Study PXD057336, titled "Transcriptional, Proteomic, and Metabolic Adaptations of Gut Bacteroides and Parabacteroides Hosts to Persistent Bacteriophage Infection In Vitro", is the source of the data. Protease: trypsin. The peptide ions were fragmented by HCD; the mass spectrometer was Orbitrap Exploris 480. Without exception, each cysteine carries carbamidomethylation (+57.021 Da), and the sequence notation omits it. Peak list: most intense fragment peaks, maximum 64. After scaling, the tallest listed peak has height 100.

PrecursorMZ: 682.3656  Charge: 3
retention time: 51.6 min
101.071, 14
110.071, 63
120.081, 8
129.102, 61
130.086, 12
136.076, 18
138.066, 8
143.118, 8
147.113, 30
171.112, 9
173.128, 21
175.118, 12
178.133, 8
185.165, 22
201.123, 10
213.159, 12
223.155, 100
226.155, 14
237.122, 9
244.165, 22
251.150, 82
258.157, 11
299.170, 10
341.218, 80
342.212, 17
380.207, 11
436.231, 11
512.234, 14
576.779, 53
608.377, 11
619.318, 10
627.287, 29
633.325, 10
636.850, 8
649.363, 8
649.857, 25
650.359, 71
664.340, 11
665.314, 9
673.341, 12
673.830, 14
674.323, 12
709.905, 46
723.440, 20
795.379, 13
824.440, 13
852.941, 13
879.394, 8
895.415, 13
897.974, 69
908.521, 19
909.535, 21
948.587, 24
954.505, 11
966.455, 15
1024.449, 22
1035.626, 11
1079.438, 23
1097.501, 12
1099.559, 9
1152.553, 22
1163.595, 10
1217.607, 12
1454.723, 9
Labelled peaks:
* 147.113 = y1
* 244.165 = y2
* 341.218 = y3
* 171.112 = y3++
* 723.440 = y7
* 948.587 = y9
* 1035.626 = y10
* 709.905 = y14++
* 824.440 = y17++
* 897.974 = y18++
* 251.150 = b2
* 627.287 = b6
* 795.379 = b8
* 1097.501 = b11
* 852.941 = b17++
* 129.102 = y1-H2O
* 130.086 = y1-NH3
* 226.155 = y2-H2O
* 608.377 = y6-H2O
* 380.207 = b3-H2O
* 223.155 = a2
* 110.071 = immonium H
* 120.081 = immonium F
Candidate sequences:
#1 HIFGGDPANTSPKPITAPPK (0.99)
Modified residues: none
Precursor mass error: +0.4 ppm
Bond coverage: 10 of 19
Precursor neutral mass: 2044.075 Da